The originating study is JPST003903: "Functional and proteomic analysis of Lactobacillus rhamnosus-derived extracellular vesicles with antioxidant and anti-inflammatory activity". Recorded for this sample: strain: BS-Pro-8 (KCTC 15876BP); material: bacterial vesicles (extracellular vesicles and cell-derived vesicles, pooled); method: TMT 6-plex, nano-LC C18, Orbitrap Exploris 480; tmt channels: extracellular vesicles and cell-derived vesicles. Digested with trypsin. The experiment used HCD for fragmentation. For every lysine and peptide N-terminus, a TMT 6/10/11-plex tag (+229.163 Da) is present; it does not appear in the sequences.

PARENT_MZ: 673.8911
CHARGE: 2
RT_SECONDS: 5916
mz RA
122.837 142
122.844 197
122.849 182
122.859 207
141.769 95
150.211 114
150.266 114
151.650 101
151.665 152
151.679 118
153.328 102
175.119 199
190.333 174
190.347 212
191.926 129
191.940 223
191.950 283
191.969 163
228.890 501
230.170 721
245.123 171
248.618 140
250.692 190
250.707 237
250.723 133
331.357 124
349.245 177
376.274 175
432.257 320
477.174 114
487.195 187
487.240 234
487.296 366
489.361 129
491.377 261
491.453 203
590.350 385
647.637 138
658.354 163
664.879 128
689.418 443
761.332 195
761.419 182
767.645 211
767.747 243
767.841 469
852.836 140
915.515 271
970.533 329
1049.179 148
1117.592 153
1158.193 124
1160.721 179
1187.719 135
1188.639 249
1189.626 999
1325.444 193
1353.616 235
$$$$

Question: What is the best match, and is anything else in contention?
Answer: FGGVVPEVASR - high

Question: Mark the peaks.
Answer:
- 175.119: y1
- 230.170: whole tag
- 245.123: y2-NH3
- 349.245: a1
- 432.257: y4
- 590.350: b4
- 658.354: y6
- 664.879: precursor-H2O^2
- 689.418: b5
- 915.515: b7
- 970.533: y10

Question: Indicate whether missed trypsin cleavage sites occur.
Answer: Zero missed sites.

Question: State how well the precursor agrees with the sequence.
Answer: theoretical_mz=673.8851; error=+8.9 ppm.

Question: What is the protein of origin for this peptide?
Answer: tRNA N6-adenosine threonylcarbamoyltransferase (tsaD, A0A0D6U5E8), residues 43 to 53.